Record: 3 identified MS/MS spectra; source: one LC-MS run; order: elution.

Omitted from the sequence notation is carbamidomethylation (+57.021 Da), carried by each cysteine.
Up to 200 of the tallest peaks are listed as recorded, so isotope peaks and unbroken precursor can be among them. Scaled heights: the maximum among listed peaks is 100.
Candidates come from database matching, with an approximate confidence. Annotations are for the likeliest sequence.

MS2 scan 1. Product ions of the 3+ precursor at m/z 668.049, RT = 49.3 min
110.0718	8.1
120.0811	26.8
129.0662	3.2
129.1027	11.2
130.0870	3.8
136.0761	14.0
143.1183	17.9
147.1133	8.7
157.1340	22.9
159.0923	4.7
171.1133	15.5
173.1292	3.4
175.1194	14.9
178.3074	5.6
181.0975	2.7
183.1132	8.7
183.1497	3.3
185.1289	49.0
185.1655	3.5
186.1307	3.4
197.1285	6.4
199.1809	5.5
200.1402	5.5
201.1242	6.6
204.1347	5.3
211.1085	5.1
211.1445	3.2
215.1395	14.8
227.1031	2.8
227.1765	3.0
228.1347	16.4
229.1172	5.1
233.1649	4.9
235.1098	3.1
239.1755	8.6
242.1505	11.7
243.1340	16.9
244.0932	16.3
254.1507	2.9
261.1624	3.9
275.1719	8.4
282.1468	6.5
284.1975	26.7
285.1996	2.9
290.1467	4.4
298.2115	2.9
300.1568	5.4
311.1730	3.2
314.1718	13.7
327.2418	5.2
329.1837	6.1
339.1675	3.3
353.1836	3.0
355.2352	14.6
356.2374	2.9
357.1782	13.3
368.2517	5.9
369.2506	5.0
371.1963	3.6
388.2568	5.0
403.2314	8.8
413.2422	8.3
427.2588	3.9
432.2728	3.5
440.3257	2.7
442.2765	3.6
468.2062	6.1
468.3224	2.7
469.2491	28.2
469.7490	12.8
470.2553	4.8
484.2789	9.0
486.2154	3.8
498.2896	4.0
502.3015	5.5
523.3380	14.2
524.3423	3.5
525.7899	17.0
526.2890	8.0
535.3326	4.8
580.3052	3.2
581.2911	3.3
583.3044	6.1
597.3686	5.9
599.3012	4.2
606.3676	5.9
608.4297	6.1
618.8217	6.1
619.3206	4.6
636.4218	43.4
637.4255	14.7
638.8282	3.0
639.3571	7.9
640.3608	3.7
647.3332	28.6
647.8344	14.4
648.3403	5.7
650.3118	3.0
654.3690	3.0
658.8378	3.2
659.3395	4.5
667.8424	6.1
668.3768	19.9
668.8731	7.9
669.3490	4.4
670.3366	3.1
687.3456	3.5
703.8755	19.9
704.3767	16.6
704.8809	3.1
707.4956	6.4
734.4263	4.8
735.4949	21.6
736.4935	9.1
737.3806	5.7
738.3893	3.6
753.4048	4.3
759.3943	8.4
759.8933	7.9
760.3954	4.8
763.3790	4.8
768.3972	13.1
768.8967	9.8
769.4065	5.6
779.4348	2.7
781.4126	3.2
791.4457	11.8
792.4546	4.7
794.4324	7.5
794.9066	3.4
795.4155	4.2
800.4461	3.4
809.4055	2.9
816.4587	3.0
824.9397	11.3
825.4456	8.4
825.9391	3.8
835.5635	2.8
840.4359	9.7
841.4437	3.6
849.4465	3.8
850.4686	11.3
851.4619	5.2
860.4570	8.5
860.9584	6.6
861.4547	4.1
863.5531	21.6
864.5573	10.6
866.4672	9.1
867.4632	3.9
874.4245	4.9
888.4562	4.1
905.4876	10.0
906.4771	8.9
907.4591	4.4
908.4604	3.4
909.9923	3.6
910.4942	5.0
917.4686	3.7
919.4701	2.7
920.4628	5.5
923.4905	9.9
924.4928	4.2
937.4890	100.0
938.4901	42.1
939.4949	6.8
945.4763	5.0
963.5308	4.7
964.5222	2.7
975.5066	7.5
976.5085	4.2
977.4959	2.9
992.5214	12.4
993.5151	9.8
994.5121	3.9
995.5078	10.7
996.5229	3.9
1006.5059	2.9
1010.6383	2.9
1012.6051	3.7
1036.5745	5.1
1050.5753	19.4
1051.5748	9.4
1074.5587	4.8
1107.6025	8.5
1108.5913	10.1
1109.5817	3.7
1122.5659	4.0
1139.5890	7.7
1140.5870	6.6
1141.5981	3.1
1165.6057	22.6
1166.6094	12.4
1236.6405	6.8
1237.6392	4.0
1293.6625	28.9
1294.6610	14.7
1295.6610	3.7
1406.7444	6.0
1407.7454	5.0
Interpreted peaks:
ion	m/z
y1 +K	147.1133
y2 +G	204.1347
y3 +A	275.1719
y4 +I	388.2568
y5 +F	535.3326
y6 +A	606.3676
y8 +GA	734.4263
y9 +G	791.4457
y10 +N	905.4876
y11 +S	992.5214
y12 +F	1139.5890
b5	523.3380
b6 +I	636.4218
b7 +V	735.4949
b7++	368.2517
b8 +Q	863.5531
b8++	432.2728
y1-H2O	129.1027
y1-NH3	130.0870
y10-NH3	888.4562
y11-NH3	975.5066
y12-NH3	1122.5659
b2-NH3++	120.0811
b13-H2O++	654.3690
a6	608.4297
a7	707.4956
b5 isotope	524.3423
b6 isotope	637.4255
b7 isotope	736.4935
y9 isotope	792.4546
b8 isotope	864.5573
y11-NH3 isotope	976.5085
y12 isotope	1140.5870
y12 2nd isotope	1141.5981
Shortlist:
#1 VRAPVIVQFSNGGAAFIAGK, confident

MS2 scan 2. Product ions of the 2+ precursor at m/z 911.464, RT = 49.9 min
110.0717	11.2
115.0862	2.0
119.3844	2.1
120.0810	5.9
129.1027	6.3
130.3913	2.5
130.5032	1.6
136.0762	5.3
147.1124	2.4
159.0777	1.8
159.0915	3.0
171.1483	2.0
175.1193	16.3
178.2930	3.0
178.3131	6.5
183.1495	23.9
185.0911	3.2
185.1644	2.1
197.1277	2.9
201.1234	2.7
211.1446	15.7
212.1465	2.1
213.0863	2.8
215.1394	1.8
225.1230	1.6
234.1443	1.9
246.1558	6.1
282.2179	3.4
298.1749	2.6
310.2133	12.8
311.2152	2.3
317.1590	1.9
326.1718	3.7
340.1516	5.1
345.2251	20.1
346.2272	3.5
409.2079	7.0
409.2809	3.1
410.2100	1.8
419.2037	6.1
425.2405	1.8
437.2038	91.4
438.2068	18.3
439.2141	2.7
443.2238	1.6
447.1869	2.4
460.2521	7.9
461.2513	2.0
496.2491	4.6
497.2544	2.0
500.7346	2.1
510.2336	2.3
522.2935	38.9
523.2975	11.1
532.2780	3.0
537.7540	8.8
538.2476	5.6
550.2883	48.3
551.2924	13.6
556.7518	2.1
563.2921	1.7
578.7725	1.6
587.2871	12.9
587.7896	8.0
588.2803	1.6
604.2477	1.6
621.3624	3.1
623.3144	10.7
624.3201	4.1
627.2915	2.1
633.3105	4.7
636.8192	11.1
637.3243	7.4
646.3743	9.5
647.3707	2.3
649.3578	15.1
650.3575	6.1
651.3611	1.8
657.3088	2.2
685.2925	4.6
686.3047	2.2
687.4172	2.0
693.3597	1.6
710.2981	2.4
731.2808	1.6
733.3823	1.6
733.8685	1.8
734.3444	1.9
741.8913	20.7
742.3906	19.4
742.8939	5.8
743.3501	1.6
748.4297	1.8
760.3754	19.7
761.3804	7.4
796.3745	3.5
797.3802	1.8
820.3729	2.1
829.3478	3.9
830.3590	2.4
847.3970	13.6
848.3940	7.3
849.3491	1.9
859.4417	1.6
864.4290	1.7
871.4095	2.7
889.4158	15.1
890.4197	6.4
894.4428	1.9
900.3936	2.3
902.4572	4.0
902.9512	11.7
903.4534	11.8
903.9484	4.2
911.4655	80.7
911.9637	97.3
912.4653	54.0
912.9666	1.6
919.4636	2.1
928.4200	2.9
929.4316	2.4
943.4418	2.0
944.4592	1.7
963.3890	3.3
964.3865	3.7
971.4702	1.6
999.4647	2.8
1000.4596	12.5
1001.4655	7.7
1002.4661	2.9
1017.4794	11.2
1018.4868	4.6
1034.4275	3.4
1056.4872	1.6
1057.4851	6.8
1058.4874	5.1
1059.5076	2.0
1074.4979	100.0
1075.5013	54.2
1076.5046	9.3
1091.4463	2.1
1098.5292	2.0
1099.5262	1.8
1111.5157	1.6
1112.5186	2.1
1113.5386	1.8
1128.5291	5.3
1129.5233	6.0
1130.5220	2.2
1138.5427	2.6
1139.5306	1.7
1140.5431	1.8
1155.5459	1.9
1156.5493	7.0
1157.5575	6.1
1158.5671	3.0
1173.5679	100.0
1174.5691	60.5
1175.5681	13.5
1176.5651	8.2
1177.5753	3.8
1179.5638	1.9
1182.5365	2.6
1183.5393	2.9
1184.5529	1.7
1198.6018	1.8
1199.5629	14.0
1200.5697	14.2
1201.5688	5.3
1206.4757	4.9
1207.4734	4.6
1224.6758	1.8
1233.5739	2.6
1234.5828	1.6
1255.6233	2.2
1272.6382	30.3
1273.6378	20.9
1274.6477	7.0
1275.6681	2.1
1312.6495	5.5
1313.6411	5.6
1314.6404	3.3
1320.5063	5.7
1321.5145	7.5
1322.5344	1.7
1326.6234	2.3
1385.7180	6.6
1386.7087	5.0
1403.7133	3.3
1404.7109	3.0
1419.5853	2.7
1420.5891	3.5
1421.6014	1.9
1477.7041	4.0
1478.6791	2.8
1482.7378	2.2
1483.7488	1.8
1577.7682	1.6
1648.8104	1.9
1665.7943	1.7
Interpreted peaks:
ion	m/z
y1 +R	175.1193
y2 +A	246.1558
y3 +V	345.2251
y4 +D	460.2521
y5 +Y	623.3144
y6 +H	760.3754
y7 +E	889.4158
y8 +Q	1017.4794
y9 +G	1074.4979
y9++	537.7540
y10 +V	1173.5679
y10++	587.2871
y11 +V	1272.6382
y11++	636.8192
y12 +L	1385.7180
y12++	693.3597
y13++ +P	741.8913
b2 +(pyro)-QL	225.1230
b3 +D	340.1516
b4 +P	437.2038
b5 +L	550.2883
b6 +V	649.3578
b7 +V	748.4297
b13	1477.7041
y4-NH3	443.2238
y6-NH3	743.3501
y7-H2O	871.4095
y8-H2O	999.4647
y8-NH3	1000.4596
y8-NH3++	500.7346
y9-H2O	1056.4872
y10-H2O	1155.5459
y10-NH3	1156.5493
y10-NH3++	578.7725
y13-NH3++	733.3823
b5-H2O	532.2780
a2	197.1277
a4	409.2079
a5	522.2935
a6	621.3624
p-H2O++	902.4572
p-NH3++	902.9512
p++	911.4655
PL-CO internal	183.1495
DP-CO internal	185.0911
PL internal	211.1446
DP internal	213.0863
PLV internal	310.2133
LDP internal	326.1718
PLVV internal	409.2809
DPLV internal	425.2405
imm. H	110.0717
imm. Y	136.0762
PL internal isotope	212.1465
PLV internal isotope	311.2152
y3 isotope	346.2272
a4 isotope	410.2100
b4 isotope	438.2068
b4 2nd isotope	439.2141
y4 isotope	461.2513
a5 isotope	523.2975
b5 isotope	551.2924
y10++ isotope	587.7896
y5 isotope	624.3201
y11++ isotope	637.3243
b6 isotope	650.3575
b6 2nd isotope	651.3611
y13++ isotope	742.3906
y13++ 2nd isotope	742.8939
y6 isotope	761.3804
y7 isotope	890.4197
p-NH3++ isotope	903.4534
p-NH3++ 2nd isotope	903.9484
p++ isotope	911.9637
p++ 2nd isotope	912.4653
p++ 3rd isotope	912.9666
y8-NH3 isotope	1001.4655
y8-NH3 2nd isotope	1002.4661
y8 isotope	1018.4868
y9 isotope	1075.5013
y9 2nd isotope	1076.5046
y10-NH3 isotope	1157.5575
y10-NH3 2nd isotope	1158.5671
y10 isotope	1174.5691
y10 2nd isotope	1175.5681
y10 3rd isotope	1176.5651
y11 isotope	1273.6378
y11 2nd isotope	1274.6477
Shortlist:
#1 (pyro)-QLDPLVVGQEHYDVAR, confident

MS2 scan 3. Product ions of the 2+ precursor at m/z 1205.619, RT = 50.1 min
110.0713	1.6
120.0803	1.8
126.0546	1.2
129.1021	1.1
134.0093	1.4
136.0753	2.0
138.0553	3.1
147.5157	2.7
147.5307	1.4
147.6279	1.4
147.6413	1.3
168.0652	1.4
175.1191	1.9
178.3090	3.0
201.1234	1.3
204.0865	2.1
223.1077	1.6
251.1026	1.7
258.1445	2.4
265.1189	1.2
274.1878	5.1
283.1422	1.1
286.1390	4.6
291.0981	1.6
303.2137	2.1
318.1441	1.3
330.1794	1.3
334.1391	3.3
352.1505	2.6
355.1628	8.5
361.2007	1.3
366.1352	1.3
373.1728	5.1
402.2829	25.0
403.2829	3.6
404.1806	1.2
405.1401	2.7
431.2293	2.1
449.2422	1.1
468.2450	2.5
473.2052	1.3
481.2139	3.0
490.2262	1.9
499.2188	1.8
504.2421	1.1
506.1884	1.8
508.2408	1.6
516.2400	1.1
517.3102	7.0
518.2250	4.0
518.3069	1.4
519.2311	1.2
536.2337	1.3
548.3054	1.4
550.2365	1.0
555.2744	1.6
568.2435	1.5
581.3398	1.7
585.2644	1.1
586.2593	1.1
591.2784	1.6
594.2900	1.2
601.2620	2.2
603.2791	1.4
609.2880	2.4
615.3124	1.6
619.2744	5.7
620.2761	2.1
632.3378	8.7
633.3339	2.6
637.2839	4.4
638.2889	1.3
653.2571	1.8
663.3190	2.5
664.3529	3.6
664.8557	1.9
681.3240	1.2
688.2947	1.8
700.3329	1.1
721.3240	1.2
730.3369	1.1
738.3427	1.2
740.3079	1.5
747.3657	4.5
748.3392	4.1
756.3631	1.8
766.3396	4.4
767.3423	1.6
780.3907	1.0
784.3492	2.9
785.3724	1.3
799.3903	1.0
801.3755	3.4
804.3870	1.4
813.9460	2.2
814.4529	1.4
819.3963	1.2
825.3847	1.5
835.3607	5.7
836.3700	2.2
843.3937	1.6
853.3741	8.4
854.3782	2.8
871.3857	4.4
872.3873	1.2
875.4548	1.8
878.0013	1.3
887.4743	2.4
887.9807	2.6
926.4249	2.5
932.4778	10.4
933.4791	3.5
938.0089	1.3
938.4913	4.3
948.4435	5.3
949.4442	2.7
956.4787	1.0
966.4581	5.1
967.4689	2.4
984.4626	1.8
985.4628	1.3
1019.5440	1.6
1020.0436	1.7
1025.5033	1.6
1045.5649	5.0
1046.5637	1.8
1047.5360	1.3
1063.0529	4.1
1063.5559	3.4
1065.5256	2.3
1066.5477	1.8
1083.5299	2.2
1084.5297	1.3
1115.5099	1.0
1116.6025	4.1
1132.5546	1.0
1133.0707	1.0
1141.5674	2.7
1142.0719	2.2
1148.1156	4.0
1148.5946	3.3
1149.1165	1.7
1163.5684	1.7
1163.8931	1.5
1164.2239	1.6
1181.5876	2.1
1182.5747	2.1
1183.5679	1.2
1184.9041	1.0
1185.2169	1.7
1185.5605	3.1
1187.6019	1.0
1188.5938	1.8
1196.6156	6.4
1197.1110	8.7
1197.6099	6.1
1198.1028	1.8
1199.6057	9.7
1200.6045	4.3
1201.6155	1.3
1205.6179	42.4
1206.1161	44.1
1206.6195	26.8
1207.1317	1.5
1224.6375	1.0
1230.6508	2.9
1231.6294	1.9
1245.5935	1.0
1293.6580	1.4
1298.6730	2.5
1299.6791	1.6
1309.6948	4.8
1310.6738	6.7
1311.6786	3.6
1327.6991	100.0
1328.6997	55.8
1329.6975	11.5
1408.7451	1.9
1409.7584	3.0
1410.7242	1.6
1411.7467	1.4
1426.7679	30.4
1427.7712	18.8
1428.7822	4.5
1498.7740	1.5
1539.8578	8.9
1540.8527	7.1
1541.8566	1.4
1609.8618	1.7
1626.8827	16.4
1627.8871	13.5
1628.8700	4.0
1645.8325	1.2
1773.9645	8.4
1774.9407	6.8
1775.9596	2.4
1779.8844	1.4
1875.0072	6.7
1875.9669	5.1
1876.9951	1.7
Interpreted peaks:
ion	m/z
y2 +RK	303.2137
y3 +V	402.2829
y4 +D	517.3102
y5 +D	632.3378
y6 +D	747.3657
y7 +K	875.4548
y8 +G	932.4778
y9 +L	1045.5649
y10 +A	1116.6025
y11 +N	1230.6508
y12 +P	1327.6991
y12++	664.3529
y13 +V	1426.7679
y14 +I	1539.8578
y15 +S	1626.8827
y15++	813.9460
y16 +F	1773.9645
y16++	887.4743
y17 +T	1875.0072
y17++	938.0089
y18++ +Y	1019.5440
y19++ +S	1063.0529
y21++ +GI	1148.1156
b3 +DGI	286.1390
b4 +S	373.1728
b5 +Y	536.2337
b6 +T	637.2839
b7 +F	784.3492
b8 +S	871.3857
b9 +I	984.4626
b10 +V	1083.5299
b21++	1132.5546
y1-H2O	129.1021
y5-NH3	615.3124
y6-NH3	730.3369
y12-H2O	1309.6948
y12-NH3	1310.6738
y13-H2O	1408.7451
y15-NH3	1609.8618
b4-H2O	355.1628
b5-H2O	518.2250
b6-H2O	619.2744
b7-H2O	766.3396
b8-H2O	853.3741
b9-H2O	966.4581
b10-H2O	1065.5256
a3	258.1445
a5	508.2408
a6	609.2880
a7	756.3631
a8	843.3937
a9	956.4787
p-H2O++	1196.6156
p++	1205.6179
IS internal	201.1234
SY-CO internal	223.1077
SY internal	251.1026
YT internal	265.1189
PNA internal	283.1422
SYT-H2O internal	334.1391
SYT internal	352.1505
TFSI internal	449.2422
SYTF internal	499.2188
PNALGK internal	581.3398
imm. F	120.0803
imm. Y	136.0753
y3 isotope	403.2829
b5-H2O isotope	519.2311
b6-H2O isotope	620.2761
b6 isotope	638.2889
y12++ isotope	664.8557
b7-H2O isotope	767.3423
y15++ isotope	814.4529
b8-H2O isotope	854.3782
b8 isotope	872.3873
y16++ isotope	887.9807
y8 isotope	933.4791
b9-H2O isotope	967.4689
b9 isotope	985.4628
y18++ isotope	1020.0436
y9 isotope	1046.5637
y19++ isotope	1063.5559
b10 isotope	1084.5297
p-H2O++ isotope	1197.1110
p-H2O++ 2nd isotope	1197.6099
p-H2O++ 3rd isotope	1198.1028
p++ isotope	1206.1161
p++ 2nd isotope	1206.6195
p++ 3rd isotope	1207.1317
y12-NH3 isotope	1311.6786
y12 isotope	1328.6997
y12 2nd isotope	1329.6975
y13-H2O isotope	1409.7584
y13 isotope	1427.7712
y13 2nd isotope	1428.7822
y14 isotope	1540.8527
y14 2nd isotope	1541.8566
y15 isotope	1627.8871
Shortlist:
#1 DGISYTFSIVPNALGKDDDVRK, confident

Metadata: The sample was digested using trypsin. The fragmentation method was HCD, and the measurements were made on Orbitrap Fusion Lumos.